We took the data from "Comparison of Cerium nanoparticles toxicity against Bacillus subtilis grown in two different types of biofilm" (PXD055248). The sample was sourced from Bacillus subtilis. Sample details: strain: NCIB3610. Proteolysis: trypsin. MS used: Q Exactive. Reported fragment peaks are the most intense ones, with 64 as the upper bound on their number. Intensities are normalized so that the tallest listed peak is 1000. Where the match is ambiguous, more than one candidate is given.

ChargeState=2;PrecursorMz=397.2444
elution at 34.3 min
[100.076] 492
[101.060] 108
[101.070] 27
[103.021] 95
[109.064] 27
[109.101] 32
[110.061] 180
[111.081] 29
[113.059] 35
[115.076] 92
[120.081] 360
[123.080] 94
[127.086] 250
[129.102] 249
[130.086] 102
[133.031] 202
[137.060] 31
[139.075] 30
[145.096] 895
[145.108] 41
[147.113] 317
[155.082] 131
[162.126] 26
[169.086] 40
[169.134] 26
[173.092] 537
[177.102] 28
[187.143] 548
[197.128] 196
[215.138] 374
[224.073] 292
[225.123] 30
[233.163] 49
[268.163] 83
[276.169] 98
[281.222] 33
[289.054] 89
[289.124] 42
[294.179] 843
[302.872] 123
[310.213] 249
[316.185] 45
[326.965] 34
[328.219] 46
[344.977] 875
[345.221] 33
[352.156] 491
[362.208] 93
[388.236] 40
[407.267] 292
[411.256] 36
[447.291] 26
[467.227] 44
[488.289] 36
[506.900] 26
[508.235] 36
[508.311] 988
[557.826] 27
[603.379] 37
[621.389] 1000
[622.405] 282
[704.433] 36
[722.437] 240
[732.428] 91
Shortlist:
1. ATITLFK, 0.99
Modifications: none; Formula: C38H64N8O10; Error: -0.4 ppm; Explained intensity: 63%; Bond coverage: 6 of 6; From protein: Uncharacterized protein YjdB (yjdB, O31643); Location: 96-102; Organism: Bacillus subtilis; Order not shown by the fragments: none
Ion assignments: y1 = 147.113 | y2 = 294.179 | y3 = 407.267 | y4 = 508.311 | y5 = 621.389 | y6 = 722.437 | b2 = 173.092 | y1-H2O = 129.102 | y1-NH3 = 130.086 | y2-H2O = 276.169 | y5-H2O = 603.379 | y6-H2O = 704.433 | b2-H2O = 155.082 | b3-H2O = 268.163 | a2 = 145.096 | parent-H2O(2+) = 388.236 | TI-CO internal = 187.143 | TI-H2O internal = 197.128 | TI internal = 215.138 | ITL-H2O internal = 310.213 | TIT internal = 316.185 | ITL internal = 328.219 | TLF internal = 362.208 | immonium F = 120.081